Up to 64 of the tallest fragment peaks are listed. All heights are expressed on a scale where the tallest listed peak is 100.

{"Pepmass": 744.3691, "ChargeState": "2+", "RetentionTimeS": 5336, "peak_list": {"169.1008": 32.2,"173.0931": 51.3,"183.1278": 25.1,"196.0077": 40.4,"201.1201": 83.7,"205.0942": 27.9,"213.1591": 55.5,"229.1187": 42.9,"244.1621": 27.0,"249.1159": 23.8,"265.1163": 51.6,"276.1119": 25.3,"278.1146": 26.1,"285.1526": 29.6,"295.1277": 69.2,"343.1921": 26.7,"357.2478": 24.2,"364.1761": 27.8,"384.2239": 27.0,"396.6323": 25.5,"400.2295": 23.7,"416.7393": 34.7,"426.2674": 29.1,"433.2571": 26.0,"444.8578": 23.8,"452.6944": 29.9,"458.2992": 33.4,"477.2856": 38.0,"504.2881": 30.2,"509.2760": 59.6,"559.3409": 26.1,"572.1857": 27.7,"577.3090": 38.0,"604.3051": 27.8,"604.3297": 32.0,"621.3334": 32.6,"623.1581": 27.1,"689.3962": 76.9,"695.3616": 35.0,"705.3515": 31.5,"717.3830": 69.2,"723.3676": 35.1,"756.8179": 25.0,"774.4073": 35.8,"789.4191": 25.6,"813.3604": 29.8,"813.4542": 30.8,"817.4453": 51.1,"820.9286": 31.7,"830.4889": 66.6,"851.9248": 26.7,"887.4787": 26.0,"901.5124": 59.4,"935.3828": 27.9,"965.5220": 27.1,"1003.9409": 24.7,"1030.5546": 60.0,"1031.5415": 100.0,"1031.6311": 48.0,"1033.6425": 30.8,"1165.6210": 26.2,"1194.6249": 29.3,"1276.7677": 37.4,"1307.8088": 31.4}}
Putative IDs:
1. KNVDFLIAEYFE	high
Theoretical neutral mass: 1486.7344 Da; Error: -7.2 ppm; Peptide ends: one end was not made by the enzyme; Order taken from the database: K1-F5, I7-A8, F11-E12
Marked peaks: y2 295.1277, b5 604.3051, b6 717.3830, b8 901.5124, b9 1030.5546, b7-NH3 813.4542, a6 689.3962

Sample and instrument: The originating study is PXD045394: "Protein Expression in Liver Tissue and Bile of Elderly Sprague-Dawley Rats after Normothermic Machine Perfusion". Sample from Rattus norvegicus. Experimental condition: strain: Sprague-Dawley; material: liver tissue. Digestion protease: trypsin. Spectra were acquired on impact II.